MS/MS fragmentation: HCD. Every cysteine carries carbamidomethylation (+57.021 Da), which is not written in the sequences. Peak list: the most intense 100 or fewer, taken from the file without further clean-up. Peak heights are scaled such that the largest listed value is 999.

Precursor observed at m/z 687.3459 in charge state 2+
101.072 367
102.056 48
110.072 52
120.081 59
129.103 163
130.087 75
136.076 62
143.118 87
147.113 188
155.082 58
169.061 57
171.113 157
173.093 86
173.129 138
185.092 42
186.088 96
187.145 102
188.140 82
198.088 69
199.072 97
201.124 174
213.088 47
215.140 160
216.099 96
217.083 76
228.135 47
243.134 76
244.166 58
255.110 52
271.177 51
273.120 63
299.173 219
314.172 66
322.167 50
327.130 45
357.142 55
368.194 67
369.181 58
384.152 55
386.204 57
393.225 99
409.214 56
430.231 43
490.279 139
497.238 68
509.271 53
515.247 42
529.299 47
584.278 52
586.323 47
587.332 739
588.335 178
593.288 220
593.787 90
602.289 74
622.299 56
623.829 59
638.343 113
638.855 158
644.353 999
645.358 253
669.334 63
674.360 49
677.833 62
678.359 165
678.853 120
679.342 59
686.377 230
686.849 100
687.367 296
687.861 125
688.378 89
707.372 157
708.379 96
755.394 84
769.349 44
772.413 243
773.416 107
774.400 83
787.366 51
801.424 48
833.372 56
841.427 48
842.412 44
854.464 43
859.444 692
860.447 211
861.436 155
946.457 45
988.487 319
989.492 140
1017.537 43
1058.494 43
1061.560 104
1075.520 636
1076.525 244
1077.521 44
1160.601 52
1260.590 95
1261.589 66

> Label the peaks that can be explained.
mz,ion
101.072,immonium Q
102.056,immonium E
120.081,immonium F
143.118,a2
155.082,GP internal
171.113,b2
186.088,GQ internal
198.088,QS-H2O internal
199.072,SE-H2O internal
216.099,QS internal
217.083,SE internal
255.110,GQS-H2O internal
271.177,a3
273.120,GQS internal
299.173,b3
368.194,b4-H2O
369.181,b4-NH3
386.204,b4
393.225,y3
430.231,y8²⁺
490.279,y4
497.238,b5-H2O
515.247,b5
587.332,y5
588.335,y5 isotope
593.288,y11-H2O²⁺
593.787,y11-H2O²⁺ isotope
644.353,y6
645.358,y6 isotope
769.349,b8-H2O
772.413,y7
773.416,y7 isotope
787.366,b8
841.427,y8-H2O
842.412,y8-NH3
859.444,y8
860.447,y8 isotope
988.487,y9
989.492,y9 isotope
1058.494,y10-NH3
1075.520,y10
1076.525,y10 isotope
1077.521,y10 2nd isotope
1260.590,y12
1261.589,y12 isotope

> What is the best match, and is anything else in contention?
LGQSESQGPPRAF
Conf.: 99%

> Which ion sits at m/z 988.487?
mz=988.487; ion=y9; description=the last 9 residues (ESQGPPRAF), charge 1+

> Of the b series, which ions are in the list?
b2, b3, b4, b5 and b8.